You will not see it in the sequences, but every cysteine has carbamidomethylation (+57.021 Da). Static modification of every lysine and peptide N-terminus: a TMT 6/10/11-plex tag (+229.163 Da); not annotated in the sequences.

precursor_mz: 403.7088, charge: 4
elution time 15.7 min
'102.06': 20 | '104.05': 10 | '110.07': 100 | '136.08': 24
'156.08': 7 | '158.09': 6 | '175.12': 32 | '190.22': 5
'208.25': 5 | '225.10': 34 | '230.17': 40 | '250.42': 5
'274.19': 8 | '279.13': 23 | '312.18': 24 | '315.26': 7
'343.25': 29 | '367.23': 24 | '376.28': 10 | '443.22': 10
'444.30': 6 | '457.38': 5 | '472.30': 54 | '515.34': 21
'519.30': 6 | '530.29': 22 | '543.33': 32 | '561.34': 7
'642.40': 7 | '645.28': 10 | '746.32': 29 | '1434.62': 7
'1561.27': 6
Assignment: LEAVSHTSDMHR
Match confidence: firm
Modifications: only the fixed ones | Formula: C64[13C]4H111N20[15N]O22S | Calculated monoisotopic mass: 1610.8038 Da | Intensity explained: 74% | Bonds covered: 9 of 11 | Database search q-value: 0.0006 | From protein: Adenylyl cyclase-associated protein 1 (CAP1, Q01518) | Species: Homo sapiens | Measured neutral mass: 1610.806 Da | Stretches of unproven order: S5-H6, S8-D9
Identified fragments:
102.06: immonium E
104.05: immonium M
110.07: immonium H
158.09: y1-NH3
175.12: y1
225.10: int. SH
230.17: whole tag
312.18: y2
315.26: a1
343.25: b1
443.22: y3
444.30: a2
472.30: b2
515.34: a3
543.33: b3
642.40: b4
645.28: y5
746.32: y6

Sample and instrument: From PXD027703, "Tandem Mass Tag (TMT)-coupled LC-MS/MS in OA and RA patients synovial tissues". Biological source: Homo sapiens. Conditions of this sample: run type: fraction series; material: synovial tissue; mixed groups: rheumatoid arthritis pools and osteoarthritis pools; extract: high pH reversed-phase peptide fraction. Digest: trypsin. The fragmentation method was HCD, and the measurements were made on Q Exactive.